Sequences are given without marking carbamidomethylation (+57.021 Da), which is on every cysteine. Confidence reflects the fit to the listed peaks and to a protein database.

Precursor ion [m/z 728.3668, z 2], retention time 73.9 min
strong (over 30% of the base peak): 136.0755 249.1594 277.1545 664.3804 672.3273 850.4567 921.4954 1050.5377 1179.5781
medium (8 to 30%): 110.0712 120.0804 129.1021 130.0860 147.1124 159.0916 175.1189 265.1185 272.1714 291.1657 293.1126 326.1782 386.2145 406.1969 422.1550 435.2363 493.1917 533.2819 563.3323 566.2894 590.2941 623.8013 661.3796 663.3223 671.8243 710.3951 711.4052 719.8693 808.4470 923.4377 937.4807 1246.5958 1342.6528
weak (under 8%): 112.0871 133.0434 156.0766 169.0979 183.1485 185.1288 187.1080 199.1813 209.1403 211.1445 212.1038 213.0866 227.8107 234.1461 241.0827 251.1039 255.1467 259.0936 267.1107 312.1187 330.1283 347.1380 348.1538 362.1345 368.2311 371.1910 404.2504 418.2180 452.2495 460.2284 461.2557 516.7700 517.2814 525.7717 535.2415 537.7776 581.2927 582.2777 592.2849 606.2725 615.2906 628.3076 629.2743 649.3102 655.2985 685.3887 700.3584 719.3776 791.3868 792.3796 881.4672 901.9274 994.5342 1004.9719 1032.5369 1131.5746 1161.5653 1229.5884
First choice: IYEEAWTKYPR [secure, 99%]
Monoisotopic mass: 1454.7194 Da; Precursor error: -0.3 ppm; Explained intensity: 55%; Cleavages seen: 10 of 10; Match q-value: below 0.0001; Observed mass: 1454.719 Da; Residues whose order the peaks leave open: none
Fragment matches:
136.0755: immonium Y
249.1594: a2
1179.5781: y9
850.4567: y6
664.3804: y5
921.4954: y7
1050.5377: y8
277.1545: b2
175.1189: y1
272.1714: y2
435.2363: y3
293.1126: int. YE
671.8243: y10^2
563.3323: y4
1342.6528: y10
406.1969: b3
159.0916: immonium W
590.2941: y9^2
493.1917: int. YEEA
422.1550: int. YEE
265.1185: int. YE-CO
330.1283: int. EEA
1161.5653: y9-H2O
581.2927: y9-H2O^2
606.2725: b5
525.7717: y8^2
461.2557: y7^2
259.0936: int. EE
255.1467: y2-NH3
535.2415: b4
312.1187: int. EEA-H2O
112.0871: immonium R-NH3
516.7700: y8-H2O^2
452.2495: y7-H2O^2
241.0827: int. EE-H2O

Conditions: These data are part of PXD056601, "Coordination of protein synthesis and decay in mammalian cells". Sample source (organism): Mus musculus. The peptides come from proteins digested with trypsin. Fragment spectra were generated by HCD and measured on Orbitrap Exploris 480.